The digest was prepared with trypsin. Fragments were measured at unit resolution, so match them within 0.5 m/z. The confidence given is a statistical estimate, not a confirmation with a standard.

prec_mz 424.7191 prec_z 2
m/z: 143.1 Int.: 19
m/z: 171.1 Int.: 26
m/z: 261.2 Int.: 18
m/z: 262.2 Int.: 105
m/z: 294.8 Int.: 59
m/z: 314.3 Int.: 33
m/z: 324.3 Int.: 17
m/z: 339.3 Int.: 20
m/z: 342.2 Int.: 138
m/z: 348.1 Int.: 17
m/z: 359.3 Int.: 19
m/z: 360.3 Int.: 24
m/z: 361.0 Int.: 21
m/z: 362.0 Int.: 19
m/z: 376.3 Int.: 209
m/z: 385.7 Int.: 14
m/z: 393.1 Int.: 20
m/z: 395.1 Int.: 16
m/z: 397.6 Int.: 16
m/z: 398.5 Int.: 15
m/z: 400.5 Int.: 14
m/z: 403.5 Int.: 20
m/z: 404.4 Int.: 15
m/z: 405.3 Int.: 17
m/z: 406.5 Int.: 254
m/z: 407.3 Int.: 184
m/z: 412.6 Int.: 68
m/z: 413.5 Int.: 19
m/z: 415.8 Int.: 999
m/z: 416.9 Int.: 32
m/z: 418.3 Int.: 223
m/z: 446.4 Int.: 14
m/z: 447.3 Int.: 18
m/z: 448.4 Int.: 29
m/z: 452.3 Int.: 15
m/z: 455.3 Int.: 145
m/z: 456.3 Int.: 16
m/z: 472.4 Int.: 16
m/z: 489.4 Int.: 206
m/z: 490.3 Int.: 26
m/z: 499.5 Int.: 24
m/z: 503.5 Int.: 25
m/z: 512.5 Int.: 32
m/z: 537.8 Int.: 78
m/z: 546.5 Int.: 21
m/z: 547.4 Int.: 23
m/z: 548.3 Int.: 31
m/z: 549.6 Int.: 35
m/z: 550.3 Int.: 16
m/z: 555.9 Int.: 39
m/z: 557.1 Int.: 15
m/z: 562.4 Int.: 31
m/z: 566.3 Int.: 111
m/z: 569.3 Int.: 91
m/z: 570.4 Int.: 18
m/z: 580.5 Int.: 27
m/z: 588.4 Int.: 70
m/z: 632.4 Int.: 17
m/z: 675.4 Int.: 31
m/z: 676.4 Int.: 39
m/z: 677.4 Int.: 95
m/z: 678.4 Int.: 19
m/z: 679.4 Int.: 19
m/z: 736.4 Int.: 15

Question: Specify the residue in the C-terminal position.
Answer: Arginine (R)

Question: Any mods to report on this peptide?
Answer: No, there is none to report.

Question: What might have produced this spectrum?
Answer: EMVLNSR
How sure: 90%

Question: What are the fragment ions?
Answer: y2 +SR (262.2), y3 +N (376.3), y4 +L (489.4), y5 +V (588.4), y5^2 (294.8), b3 +EMV (360.3), b3-H2O (342.2), b4-H2O (455.3), b5-H2O (569.3), p-H2O^2 (415.8), b4-H2O M+1 (456.3), y4 M+1 (490.3)

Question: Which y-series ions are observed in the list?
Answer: y2, y3, y4 and y5.

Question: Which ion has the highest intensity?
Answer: m/z 415.8: p-H2O^2, the whole peptide after loss of water.